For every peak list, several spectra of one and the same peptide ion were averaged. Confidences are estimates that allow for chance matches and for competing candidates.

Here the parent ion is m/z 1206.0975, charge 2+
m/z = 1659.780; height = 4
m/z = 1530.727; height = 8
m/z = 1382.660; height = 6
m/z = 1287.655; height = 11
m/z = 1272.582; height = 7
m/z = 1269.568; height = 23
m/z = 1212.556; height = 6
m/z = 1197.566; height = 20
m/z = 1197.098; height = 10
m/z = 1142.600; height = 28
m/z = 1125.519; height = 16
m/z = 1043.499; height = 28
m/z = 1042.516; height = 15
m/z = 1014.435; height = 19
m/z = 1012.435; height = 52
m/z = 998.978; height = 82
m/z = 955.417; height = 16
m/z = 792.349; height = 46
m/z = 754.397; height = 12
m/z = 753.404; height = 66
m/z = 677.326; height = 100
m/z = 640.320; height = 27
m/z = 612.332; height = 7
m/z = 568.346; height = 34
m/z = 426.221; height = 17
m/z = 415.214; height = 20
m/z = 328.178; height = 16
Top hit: LDVSPGAIEFLGSLGYDPNYGAR - 99%
Modified residues: none | Molecular formula: C109H163N27O35
Identified fragments:
m/z 328.178: b3
m/z 415.214: b4
m/z 612.332: a7
m/z 640.320: b7
m/z 677.326: y6
m/z 753.404: b8
m/z 754.397: b8 M+1
m/z 792.349: y7
m/z 955.417: y8
m/z 998.978: y19^2
m/z 1012.435: y9
m/z 1125.519: y10
m/z 1142.600: b11
m/z 1197.098: parent-18^2
m/z 1197.566: parent-17^2
m/z 1212.556: y11
m/z 1269.568: y12
m/z 1382.660: y13

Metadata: The sample was obtained from Zea mays. Precursors were fragmented using CID.